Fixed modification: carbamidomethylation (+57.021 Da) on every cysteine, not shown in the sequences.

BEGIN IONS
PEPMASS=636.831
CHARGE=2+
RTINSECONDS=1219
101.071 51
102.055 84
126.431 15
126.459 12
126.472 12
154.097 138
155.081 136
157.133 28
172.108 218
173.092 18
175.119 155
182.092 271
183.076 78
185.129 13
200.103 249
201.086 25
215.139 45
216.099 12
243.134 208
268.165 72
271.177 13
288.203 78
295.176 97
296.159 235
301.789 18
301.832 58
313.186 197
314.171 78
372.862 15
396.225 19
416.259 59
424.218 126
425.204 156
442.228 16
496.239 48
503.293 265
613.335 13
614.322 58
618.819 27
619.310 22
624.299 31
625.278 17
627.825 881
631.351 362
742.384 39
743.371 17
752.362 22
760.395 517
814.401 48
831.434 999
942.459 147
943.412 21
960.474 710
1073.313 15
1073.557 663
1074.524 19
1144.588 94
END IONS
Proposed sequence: QALEAEQSQLR, 99%
Share of listed intensity explained: 93%; Bonds covered: 10 of 10; Source protein: CID domain-containing protein (SMACR_04470, A0A8S8ZYL9); Taxon: Sordaria macrospora
Ion assignments: {"101.071": "a1", "102.055": "immonium E", "157.133": "AL-28 internal", "172.108": "a2", "173.092": "EA-28 internal", "175.119": "y1", "182.092": "b2-18", "183.076": "b2-17", "185.129": "AL internal", "200.103": "b2", "201.086": "EA internal", "215.139": "LE-28 internal", "216.099": "QS internal", "243.134": "LE internal", "271.177": "y2-17", "288.203": "y2", "295.176": "b3-18", "296.159": "b3-17", "313.186": "b3", "314.171": "ALE internal", "416.259": "y3", "424.218": "b4-18", "425.204": "b4-17", "442.228": "b4", "496.239": "b5-17", "503.293": "y4", "613.335": "y5-18", "614.322": "y5-17", "624.299": "b6-18", "625.278": "b6-17", "627.825": "p-18^2", "631.351": "y5", "742.384": "y6-18", "743.371": "y6-17", "752.362": "b7-18", "760.395": "y6", "814.401": "y7-17", "831.434": "y7", "942.459": "y8-18", "960.474": "y8", "1073.557": "y9", "1144.588": "y10"}

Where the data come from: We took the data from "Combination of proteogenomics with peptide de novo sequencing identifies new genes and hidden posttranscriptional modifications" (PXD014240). Sample from Sordaria macrospora. Sample conditions: strain: R19027 (wild type); genotype: wild type; genome: PRJNA391581; material: mycelium; time: 7 days; medium: BMM liquid medium; method: trypsin digestion, pH 8. Digested with trypsin.